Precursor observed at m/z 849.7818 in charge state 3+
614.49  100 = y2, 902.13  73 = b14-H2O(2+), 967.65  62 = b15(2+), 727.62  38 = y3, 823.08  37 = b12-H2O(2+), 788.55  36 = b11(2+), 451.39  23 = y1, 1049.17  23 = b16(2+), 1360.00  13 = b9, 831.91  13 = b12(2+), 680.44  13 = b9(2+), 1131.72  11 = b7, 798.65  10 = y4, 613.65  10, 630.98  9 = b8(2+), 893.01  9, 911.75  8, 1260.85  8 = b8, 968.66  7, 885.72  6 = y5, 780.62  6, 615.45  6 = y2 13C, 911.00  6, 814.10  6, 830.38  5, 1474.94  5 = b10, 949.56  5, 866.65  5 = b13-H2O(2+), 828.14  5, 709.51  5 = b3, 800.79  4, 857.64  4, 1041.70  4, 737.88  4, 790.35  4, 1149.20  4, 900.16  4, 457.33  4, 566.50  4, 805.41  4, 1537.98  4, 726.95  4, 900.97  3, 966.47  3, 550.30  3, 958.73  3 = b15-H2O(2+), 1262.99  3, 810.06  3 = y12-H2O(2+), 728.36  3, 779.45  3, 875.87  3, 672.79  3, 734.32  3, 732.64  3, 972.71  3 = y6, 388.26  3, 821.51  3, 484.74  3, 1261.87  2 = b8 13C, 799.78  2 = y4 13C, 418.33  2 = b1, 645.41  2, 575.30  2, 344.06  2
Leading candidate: (tmtpro)-LYQAMGYEVDTSSAIYK(tmtpro)
Confidence: high
Modifications: a TMTpro tag on the N-terminus and a TMTpro tag on K17
Molecular formula: C103[13C]14H181N21[15N]4O35S
Calculated mass: 2546.3224 Da
Precursor mass error: +0.5 ppm
Intensity explained: 76%
Bond coverage: 12 of 16
Observed mass: 2546.324 Da
Order not fixed by the main ion series: Y2-Q3, A4-Y7

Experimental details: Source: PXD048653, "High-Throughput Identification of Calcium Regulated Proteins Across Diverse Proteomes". The origin of the sample is Homo sapiens. Sample conditions: strain: HEK293T; material: cell lysate, soluble fraction after heating; treatment: thermal gradient 42-62 °C (PISA). Cleavage enzyme: trypsin. MS2 spectra: CID, acquired on Orbitrap Eclipse. Fragment tolerance: 0.5 m/z.